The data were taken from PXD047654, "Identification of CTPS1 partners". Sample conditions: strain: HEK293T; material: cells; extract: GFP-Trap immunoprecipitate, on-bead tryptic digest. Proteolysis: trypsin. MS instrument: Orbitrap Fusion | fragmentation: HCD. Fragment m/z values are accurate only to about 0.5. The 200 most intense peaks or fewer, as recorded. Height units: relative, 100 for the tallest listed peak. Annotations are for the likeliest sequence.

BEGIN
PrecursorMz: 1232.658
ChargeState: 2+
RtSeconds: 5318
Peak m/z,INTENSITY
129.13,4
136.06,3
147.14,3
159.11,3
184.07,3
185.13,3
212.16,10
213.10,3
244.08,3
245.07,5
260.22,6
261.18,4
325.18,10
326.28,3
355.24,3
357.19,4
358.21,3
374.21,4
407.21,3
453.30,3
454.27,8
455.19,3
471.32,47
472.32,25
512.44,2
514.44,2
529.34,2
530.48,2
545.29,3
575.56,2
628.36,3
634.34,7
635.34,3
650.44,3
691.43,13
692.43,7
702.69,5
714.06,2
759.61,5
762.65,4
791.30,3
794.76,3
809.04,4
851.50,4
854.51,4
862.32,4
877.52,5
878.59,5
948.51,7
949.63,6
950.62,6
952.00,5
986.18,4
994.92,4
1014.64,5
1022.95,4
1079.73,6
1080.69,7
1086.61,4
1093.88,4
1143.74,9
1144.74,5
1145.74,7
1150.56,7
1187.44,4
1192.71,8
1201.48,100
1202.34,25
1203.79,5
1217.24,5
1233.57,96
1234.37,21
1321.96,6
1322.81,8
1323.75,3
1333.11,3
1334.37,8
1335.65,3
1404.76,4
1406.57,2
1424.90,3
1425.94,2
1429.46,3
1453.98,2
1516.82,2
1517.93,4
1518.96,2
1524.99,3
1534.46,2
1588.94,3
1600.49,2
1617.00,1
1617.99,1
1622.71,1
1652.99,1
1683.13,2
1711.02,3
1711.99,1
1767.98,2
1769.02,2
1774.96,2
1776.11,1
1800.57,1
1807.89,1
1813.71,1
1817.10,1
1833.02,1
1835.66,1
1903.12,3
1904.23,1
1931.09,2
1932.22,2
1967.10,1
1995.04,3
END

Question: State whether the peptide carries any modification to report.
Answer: Yes, the peptide has oxidation on M5.

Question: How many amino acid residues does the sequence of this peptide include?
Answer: The peptide is 21 residues long.

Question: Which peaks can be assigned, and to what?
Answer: y1 +K (147.14); y2 +L (260.22); y3 +N (374.21); y4 +P (471.32); y5 +Y (634.34); y6 +G (691.43); y7 +W (877.52); y8 +A (948.51); b9 (1014.64); b10 +E (1143.74); b13 +PYI (1516.82); y1-H2O (129.13); y3-NH3 (357.19); y4-H2O (453.30); y4-NH3 (454.27); b6-H2O (628.36); immonium Y (136.06); y4-NH3 isotope (455.19); y5 isotope (635.34); y6 isotope (692.43); b10 isotope (1144.74)

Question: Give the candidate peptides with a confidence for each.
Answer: ASINM(ox)LRIVEPYIAWGYPNLK (99%)

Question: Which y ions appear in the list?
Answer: y1, y2, y3, y4, y5, y6, y7 and y8.